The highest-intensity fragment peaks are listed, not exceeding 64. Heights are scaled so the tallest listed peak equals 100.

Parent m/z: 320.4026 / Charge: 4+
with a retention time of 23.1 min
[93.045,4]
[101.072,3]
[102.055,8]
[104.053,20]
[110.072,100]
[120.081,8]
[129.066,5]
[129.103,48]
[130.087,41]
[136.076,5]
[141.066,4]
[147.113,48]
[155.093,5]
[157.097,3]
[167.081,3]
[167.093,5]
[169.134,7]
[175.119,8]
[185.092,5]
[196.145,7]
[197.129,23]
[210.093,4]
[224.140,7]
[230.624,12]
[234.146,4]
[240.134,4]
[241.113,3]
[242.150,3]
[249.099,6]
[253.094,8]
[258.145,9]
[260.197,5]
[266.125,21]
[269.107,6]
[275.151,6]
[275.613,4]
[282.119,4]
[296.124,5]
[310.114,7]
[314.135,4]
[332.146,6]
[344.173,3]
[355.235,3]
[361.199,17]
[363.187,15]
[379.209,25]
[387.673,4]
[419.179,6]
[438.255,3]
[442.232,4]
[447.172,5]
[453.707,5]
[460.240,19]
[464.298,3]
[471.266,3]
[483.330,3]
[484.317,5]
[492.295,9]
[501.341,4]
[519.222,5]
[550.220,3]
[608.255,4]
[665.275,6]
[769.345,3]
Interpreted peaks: 101.072: a1+, 102.055: imm. E, 104.053: imm. M, 110.072: imm. H, 129.103: y1-H2O+, 130.087: y1-NH3+, 147.113: y1+, 157.097: int PS-CO, 167.081: int PS-H2O, 185.092: int PS, 224.140: b2-H2O+, 230.624: y4++, 241.113: int MH-CO, 242.150: b2+, 253.094: int HN[+0.9840], 258.145: y2-H2O+, 269.107: int MH, 296.124: int PSE-H2O, 310.114: int HN[+0.9840]G, 314.135: int PSE, 363.187: y3+, 442.232: y4-H2O+, 447.172: int HN[+0.9840]GH, 453.707: y8++, 460.240: y4+, 519.222: y9++, 608.255: b5-NH3+, 665.275: b6-NH3+, 769.345: y7+
Best hit: QLMHN[+0.9840]GHPSEK
Confidence in the match: 95%
Next best: none close
Chemical formula: C53H83N17O18S
Intensity explained: 64%
Source protein: Spectrin beta chain, non-erythrocytic 1 (Sptbn1, Q62261)
Residues: 914-924
Measured neutral mass: 1277.581 Da

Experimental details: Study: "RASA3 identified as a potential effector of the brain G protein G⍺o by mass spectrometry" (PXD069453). The sample is from Mus musculus. Sample details: material: whole brain lysate immunoprecipitate; treatment: anti-Gαo IP, GDP; dose: 100 µM nucleotide; extract: gel plug in-gel tryptic digest. The protease used was trypsin. The instrument used was Q Exactive Plus.